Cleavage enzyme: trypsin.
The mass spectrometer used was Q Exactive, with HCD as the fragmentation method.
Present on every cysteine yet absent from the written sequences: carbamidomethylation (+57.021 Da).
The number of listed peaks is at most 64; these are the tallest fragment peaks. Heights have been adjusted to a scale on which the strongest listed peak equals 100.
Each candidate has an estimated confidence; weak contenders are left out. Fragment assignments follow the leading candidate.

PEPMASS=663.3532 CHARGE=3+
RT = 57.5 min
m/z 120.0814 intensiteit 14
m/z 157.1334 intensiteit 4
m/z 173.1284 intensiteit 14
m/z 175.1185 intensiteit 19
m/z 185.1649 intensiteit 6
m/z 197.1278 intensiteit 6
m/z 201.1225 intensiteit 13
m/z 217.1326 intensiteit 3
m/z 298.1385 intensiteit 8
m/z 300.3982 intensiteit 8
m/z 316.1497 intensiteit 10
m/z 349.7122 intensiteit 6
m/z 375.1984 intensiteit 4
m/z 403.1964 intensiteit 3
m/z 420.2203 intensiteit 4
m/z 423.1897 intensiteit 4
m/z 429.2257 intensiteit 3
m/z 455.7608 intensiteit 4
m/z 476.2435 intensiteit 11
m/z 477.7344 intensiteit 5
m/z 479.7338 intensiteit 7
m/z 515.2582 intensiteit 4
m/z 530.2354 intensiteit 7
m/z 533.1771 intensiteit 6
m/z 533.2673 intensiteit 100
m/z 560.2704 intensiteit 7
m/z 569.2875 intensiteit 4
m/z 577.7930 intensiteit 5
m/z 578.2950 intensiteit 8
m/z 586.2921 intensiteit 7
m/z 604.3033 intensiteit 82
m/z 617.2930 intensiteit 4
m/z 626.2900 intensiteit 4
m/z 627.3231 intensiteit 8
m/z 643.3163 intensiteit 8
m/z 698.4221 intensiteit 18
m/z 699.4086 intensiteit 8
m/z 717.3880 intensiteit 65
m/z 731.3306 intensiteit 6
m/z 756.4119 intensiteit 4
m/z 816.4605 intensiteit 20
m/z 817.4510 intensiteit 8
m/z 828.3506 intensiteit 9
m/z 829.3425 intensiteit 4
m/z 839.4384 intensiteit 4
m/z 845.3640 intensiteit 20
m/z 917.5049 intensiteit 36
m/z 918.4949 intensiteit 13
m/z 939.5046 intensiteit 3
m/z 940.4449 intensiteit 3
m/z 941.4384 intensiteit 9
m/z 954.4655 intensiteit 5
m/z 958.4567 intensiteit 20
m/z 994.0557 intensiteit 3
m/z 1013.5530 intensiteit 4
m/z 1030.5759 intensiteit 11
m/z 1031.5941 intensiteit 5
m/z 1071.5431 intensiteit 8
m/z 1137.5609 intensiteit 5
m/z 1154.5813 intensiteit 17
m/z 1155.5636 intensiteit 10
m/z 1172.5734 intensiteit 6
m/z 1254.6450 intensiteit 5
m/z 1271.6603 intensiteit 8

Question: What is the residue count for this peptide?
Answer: It contains 19 residues.

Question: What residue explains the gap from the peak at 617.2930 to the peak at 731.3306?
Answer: The residue matching the gap of 114.0376 is asparagine (N), residue mass 114.0429.

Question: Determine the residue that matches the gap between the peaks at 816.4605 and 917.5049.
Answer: gap=101.0444; residue=threonine (T); residue mass=101.0477

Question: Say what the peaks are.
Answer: 533.2673 y5, 604.3033 y6, 717.3880 y7, 917.5049 y9, 816.4605 y8, 958.4567 b9, 175.1185 y1, 1154.5813 b11-H2O, 173.1284 a2, 120.0814 imm(F), 201.1225 b2, 476.2435 y4, 1030.5759 y10, 1155.5636 b11-NH3, 316.1497 b3, 828.3506 b8-NH3, 941.4384 b9-NH3, 643.3163 internal PFGNNL, 1271.6603 b12, 298.1385 b3-H2O, 1071.5431 b10, 530.2354 internal PFGNN, 586.2921 y6-H2O, 560.2704 b5, 731.3306 b7, 1254.6450 b12-NH3, 375.1984 y3, 515.2582 y5-H2O, 617.2930 b6, 1013.5530 y10-NH3, 940.4449 b9-H2O

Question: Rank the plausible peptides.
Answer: LSDPFGNNLLTVIAGTAER (99%)